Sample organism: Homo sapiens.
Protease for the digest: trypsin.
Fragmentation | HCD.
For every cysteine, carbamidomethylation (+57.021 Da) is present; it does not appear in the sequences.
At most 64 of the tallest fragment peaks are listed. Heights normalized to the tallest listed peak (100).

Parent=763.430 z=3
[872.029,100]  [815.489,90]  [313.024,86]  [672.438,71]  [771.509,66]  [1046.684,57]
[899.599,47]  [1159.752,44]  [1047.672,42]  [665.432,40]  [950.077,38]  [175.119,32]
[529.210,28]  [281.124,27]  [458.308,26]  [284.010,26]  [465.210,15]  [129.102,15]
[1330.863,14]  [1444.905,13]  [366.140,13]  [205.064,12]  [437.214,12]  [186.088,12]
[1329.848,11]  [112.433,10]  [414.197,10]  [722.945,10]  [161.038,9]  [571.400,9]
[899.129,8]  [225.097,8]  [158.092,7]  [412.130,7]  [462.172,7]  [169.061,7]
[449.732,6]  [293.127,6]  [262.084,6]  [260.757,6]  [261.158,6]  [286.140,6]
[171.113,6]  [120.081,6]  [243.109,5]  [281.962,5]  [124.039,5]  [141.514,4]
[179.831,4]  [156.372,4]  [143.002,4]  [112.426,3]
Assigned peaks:
y1 175.119
y4 458.308
y5 571.400
y6 672.438
y7 771.509
y8 899.599
y9 1046.684
y10 1159.752
y12 1329.848
y12^2 665.432
y13 1444.905
y13^2 722.945
y15^2 815.489
y16^2 872.029
y18^2 950.077
b2 186.088
b3 243.109
b2-NH3 169.061
b3-H2O 225.097
b6-NH3 529.210
a2 158.092
internal IG 171.113
internal GM(ox) 205.064
internal LF 261.158
internal GM(ox)G 262.084
internal DGL 286.140
internal IGQD 414.197
immonium F 120.081
Top hit: ANGM(ox)GVIGQDGLLFKVTLGLIR (0.99)
Chemical formula: C102H174N28O29S | Theoretical neutral mass: 2287.2722 Da | Bonds covered: 15 of 21 | Precursor neutral mass: 2287.268 Da | Stretches of unproven order: A1-N2, G5-V6, G8-Q9, G11-L12, G19-I21